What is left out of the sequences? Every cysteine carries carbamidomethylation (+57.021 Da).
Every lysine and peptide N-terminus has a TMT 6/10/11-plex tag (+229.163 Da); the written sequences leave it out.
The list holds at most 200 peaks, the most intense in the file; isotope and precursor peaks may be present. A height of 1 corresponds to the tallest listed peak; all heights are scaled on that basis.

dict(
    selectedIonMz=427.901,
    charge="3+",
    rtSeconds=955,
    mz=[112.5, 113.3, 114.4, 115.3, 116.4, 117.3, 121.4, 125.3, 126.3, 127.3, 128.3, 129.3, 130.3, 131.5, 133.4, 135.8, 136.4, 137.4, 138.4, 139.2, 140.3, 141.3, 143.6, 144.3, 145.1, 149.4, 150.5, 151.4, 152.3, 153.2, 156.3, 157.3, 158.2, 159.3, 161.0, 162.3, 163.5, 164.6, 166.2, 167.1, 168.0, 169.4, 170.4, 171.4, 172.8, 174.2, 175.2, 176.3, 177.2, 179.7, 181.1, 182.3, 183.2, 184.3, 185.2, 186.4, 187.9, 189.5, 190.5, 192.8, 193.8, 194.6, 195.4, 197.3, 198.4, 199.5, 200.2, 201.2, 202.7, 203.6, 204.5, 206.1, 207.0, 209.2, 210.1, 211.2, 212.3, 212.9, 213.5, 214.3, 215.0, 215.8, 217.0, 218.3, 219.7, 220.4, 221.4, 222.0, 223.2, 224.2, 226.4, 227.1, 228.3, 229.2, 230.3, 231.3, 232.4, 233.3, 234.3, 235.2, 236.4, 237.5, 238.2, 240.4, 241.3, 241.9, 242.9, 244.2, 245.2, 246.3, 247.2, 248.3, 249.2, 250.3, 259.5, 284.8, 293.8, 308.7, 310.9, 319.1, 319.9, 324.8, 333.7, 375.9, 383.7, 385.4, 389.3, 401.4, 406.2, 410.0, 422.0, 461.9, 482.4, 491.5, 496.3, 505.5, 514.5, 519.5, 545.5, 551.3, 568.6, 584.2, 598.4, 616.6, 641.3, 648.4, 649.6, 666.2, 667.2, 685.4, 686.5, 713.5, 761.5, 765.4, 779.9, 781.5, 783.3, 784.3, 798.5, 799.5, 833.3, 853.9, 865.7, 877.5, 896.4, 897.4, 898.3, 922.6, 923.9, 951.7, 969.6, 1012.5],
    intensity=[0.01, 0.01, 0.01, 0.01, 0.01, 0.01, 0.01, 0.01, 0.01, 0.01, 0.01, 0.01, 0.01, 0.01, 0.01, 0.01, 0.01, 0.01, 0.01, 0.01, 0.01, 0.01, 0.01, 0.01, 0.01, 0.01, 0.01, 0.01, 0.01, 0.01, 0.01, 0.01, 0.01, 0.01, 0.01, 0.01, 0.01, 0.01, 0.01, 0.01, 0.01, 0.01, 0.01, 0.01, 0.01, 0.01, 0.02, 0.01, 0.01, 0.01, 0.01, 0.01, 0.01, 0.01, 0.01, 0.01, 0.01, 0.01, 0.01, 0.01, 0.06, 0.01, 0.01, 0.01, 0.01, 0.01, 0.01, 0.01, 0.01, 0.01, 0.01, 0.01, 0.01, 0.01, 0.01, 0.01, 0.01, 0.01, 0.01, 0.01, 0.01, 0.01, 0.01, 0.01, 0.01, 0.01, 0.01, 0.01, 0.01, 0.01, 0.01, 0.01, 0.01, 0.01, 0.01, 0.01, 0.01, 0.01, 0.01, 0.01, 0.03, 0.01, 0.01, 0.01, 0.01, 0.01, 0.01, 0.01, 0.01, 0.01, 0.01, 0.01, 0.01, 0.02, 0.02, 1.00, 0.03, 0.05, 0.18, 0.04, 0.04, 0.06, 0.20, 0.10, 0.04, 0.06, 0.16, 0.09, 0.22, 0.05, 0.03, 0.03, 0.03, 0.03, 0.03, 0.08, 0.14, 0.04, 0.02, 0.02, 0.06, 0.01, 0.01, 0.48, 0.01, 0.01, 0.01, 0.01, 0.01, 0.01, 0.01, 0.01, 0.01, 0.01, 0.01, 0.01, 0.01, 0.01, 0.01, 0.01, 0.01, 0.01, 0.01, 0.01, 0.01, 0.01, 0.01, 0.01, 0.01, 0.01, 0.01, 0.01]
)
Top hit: S[+79.9663]LRLPSGSR, probability 0.90; S[+79.9663]LRPLSGSR, probability 0.05
The peaks leave doubt about the order of one residue pair.
Modifications: phosphorylation on S1
Explained intensity: 58%
Precursor neutral mass: 1280.681 Da
Order taken from the database: S1-R3, L4-P5, G7-S8
Fragment matches for the leading candidate: 284.8 -> b_3-H3PO4 2+; 616.6 -> y_6; 406.2 -> y_4; 333.7 -> b_3 2+; 505.5 -> b_8-H3PO4 2+; 308.7 -> y_6 2+; 319.1 -> y_3; 422.0 -> p-H2O 3+; 461.9 -> b_7-H3PO4 2+; 175.2 -> y_1

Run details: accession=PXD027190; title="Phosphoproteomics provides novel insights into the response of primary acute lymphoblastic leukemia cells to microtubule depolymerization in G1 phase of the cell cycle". organism=Homo sapiens. The study asks which protein expression and phosphorylation changes follow microtubule depolymerization by vincristine in G1-phase primary acute lymphoblastic leukemia cells. Elutriated G1 cells were treated with vehicle or vincristine for 12 h, with or without palbociclib pretreatment to block death induction, in biological triplicate and measured by TMT-multiplexed phosphoproteomics and total proteomics. Proteolytic enzyme: trypsin. The experiment used Orbitrap Fusion Lumos as its mass spectrometer. Low-resolution MS/MS; allow 0.5 m/z on fragment masses.